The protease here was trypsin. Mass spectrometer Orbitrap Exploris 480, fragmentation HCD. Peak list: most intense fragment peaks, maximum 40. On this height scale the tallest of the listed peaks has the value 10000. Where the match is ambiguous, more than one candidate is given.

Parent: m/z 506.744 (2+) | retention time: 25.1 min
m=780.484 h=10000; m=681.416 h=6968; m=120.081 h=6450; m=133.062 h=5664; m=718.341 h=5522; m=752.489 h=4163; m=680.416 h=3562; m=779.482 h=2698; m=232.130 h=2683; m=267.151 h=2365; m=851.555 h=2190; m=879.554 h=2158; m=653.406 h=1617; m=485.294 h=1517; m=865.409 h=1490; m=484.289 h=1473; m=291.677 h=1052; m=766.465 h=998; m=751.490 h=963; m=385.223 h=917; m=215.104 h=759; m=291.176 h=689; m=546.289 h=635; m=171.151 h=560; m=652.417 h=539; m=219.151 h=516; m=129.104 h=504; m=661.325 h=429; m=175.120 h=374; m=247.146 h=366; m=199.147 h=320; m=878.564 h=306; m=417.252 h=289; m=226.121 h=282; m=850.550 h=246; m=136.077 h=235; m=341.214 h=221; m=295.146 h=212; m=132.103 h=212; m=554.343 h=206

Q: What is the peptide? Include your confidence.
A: FFGDEIER, probability 99%

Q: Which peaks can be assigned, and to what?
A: 120.081 [imm(F)], 175.120 [y1], 267.151 [a2], 295.146 [b2], 417.252 [y3], 546.289 [y4], 661.325 [y5], 718.341 [y6], 865.409 [y7]